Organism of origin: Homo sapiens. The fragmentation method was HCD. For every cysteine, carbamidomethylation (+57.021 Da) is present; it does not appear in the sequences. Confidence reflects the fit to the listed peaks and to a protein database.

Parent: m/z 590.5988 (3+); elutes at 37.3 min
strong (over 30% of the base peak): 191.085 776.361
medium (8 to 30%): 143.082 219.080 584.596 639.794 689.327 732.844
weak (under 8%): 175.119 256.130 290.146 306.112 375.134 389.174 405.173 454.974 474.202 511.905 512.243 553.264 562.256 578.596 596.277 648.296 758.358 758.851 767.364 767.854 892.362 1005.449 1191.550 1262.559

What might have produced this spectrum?
* SMSSVSSVLDEKDDDR: almost certain

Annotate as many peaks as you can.
175.119 y1, 290.146 y2, 405.173 y3, 648.296 y5, 389.174 y6 2+, 892.362 y7, 1005.449 y8, 1191.550 y10, 596.277 y10 2+, 639.794 y11 2+, 689.327 y12 2+, 732.844 y13 2+, 776.361 y14 2+, 219.080 b2, 306.112 b3, 767.854 y14-NH3 2+, 375.134 b4-H2O, 474.202 b5-H2O, 191.085 a2, 584.596 precursor-H2O 3+

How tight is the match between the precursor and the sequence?
With a calculated m/z of 590.6001, the error comes to -2.2 ppm.